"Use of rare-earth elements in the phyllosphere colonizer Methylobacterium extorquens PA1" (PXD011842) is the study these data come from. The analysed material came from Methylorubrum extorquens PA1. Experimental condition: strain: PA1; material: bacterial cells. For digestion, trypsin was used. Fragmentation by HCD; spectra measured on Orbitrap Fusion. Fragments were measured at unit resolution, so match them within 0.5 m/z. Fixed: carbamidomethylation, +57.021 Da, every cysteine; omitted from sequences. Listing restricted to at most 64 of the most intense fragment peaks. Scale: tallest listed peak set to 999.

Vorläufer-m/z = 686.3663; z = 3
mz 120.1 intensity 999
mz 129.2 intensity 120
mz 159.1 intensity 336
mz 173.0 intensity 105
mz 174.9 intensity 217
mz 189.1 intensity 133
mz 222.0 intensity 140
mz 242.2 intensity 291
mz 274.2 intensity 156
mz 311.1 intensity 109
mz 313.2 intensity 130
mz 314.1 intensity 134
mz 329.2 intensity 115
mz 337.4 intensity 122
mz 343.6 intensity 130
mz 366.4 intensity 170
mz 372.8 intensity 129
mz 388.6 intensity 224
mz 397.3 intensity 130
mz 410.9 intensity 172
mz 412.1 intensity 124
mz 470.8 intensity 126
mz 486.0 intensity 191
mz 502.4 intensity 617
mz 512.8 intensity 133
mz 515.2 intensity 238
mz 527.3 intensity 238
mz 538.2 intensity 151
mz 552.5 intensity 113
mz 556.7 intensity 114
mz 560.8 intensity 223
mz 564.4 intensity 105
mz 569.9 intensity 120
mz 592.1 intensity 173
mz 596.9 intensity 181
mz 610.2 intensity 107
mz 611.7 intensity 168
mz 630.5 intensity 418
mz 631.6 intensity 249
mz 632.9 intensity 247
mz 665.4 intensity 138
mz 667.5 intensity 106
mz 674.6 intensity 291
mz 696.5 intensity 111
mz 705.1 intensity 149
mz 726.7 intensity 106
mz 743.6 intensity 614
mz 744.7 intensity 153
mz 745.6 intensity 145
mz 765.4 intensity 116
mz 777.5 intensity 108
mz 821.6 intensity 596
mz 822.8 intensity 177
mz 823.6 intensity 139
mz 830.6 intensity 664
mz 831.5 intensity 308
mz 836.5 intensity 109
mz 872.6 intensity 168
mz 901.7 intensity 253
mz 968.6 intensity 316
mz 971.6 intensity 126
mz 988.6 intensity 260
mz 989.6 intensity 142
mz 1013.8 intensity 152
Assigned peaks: 274.2 is y2, 502.4 is y4, 630.5 is y5, 743.6 is y6, 830.6 is y7, 901.7 is y8, 988.6 is y9, 674.6 is b5, 821.6 is b6, 968.6 is b7, 569.9 is b9-H2O^2+, 120.1 is immonium F, 744.7 is y6 13C, 822.8 is b6 13C, 831.5 is y7 13C, 989.6 is y9 13C
Plausible peptides:
1. LRQEFFFTSASLQDLVR (confidence 99%)
Mods: none | Elemental formula: C94H145N25O27 | Theoretical neutral mass: 2056.0742 Da | Order taken from the database: L1-F5, D14-L15, V16-R17